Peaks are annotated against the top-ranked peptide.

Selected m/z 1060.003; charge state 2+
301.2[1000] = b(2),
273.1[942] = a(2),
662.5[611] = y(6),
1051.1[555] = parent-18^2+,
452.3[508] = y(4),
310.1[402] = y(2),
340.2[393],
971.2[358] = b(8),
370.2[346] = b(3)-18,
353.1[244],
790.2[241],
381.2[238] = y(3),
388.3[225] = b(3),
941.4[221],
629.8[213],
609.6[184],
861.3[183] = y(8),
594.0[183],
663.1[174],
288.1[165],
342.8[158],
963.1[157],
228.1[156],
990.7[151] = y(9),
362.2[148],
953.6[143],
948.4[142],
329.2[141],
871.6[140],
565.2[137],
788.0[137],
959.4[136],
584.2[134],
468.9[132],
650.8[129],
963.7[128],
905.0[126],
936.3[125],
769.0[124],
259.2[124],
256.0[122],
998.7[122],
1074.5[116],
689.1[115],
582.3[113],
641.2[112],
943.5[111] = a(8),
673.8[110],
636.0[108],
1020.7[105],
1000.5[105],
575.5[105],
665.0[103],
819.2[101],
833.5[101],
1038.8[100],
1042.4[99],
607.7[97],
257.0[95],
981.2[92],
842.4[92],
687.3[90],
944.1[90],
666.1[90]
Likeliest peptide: HYSPEDELSAEAQPIAAYK [99%]
Modified residues: none
Elemental formula: C94H139N23O33
Theoretical neutral mass: 2117.9906 Da
Explained intensity: 45%
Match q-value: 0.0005
Neutral mass: 2117.991 Da

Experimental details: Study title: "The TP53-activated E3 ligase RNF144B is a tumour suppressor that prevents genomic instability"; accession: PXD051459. Sample organism: Mus musculus. Enzyme: trypsin. Which instrument and fragmentation? Orbitrap Eclipse and HCD. Low-resolution MS/MS; allow 0.5 m/z on fragment masses.